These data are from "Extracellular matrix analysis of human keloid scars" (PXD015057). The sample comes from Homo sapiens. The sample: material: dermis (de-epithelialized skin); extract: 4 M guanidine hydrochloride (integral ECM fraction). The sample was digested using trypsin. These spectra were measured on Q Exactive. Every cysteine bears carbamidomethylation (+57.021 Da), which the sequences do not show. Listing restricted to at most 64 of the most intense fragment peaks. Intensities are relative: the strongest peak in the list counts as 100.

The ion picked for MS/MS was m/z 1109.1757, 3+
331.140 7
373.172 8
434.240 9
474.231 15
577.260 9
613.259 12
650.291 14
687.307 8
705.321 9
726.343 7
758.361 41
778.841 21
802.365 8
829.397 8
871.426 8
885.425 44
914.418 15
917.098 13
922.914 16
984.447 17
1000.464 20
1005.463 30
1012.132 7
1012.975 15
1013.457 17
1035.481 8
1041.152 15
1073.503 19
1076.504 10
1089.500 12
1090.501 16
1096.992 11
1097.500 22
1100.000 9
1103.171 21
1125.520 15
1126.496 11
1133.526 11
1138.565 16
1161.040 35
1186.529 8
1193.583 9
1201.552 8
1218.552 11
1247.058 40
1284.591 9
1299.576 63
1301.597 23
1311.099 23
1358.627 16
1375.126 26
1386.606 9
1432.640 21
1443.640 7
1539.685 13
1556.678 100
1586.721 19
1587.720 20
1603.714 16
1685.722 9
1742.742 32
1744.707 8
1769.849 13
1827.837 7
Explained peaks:
y16 1556.68
y13 1299.58
b20^2 885.43
y7 758.36
y27^2 1247.06
y25^2 1161.04
y18 1742.74
b11 1005.46
y30^2 1375.13
y28^2 1311.10
b15 1301.60
y23^2 M+1 1097.50
y16^2 778.84
parent-18^3 1103.17
y31^2 1432.64
y10 1000.46
y20^2 984.45
b16 1358.63
b25-17^2 1090.50
y34^3 1041.15
y24^2 1125.52
y13^2 650.29
b20 1769.85
y23^2 1096.99
y26^2 1218.55
b13 1133.53
b12 1076.50
b8 705.32
y17 1685.72
y14 1386.61
b6 577.26
b29^2 1284.59
int. SGLD 373.17
y8 829.40
b8-18 687.31
y12 1186.53
y33^3 1012.13
y15 1443.64
b4-18 331.14
Peptide call: GFSGLDGAKGDAGPAGPKGEP[Oxidation]GSP[Oxidation]GENGAP[Oxidation]GQMGPR - 65%
Precursor neutral mass: 3324.505 Da